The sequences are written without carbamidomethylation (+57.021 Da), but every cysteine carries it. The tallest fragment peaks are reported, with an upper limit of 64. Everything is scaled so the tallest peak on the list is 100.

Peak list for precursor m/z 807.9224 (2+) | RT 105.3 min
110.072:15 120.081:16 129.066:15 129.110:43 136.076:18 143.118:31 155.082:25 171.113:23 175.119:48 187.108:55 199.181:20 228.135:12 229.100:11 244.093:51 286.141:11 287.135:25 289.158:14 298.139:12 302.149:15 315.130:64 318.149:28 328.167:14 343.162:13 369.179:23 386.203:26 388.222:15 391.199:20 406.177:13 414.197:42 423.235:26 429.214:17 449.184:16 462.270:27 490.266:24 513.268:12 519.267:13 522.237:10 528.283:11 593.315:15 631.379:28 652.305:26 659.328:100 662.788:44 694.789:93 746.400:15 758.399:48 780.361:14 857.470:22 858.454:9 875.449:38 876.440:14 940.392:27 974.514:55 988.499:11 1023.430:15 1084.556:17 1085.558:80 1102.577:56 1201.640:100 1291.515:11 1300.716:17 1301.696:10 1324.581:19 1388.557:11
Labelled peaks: 175.119 -> y(1) +R, 631.379 -> y(5), 746.400 -> y(6) +D, 875.449 -> y(7) +E, 974.514 -> y(8) +V, 1102.577 -> y(9) +Q, 1201.640 -> y(10) +V, 1300.716 -> y(11) +V, 129.066 -> b(2) +GA, 244.093 -> b(3) +D, 315.130 -> b(4) +A, 414.197 -> b(5) +V, 513.268 -> b(6) +V, 1084.556 -> y(9)-H2O, 1085.558 -> y(9)-NH3, 287.135 -> a(4), 386.203 -> a(5), 286.141 -> DAV internal
Peptide: GADAVVQVEDTELIR
Estimated probability: 0.99
Modifications: none
Formula: C68H115N19O26
Mass error: +2.6 ppm
Backbone bonds with an ion: 10 of 14
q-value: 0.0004
Protein match: Gephyrin (GPHN, Q9NQX3)
Residues: 420-434
Protein's organism: Homo sapiens
Measured neutral mass: 1613.830 Da
Cleavage: one end was not made by the enzyme

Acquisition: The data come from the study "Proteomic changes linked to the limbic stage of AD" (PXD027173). Source species: Homo sapiens. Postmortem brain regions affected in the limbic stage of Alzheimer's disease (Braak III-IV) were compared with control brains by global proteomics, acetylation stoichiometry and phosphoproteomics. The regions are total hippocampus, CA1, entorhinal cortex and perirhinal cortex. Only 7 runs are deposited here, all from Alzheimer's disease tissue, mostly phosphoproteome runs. The sample: material: brain tissue, entorhinal cortex; clinical group: Alzheimer's disease (Braak stage III-IV); extract: NAS-d3 chemical acetylation, unenriched peptides (global proteome and acetylome). Peptides were generated by digestion with trypsin. Spectra were acquired by HCD fragmentation; the instrument was Q Exactive HF.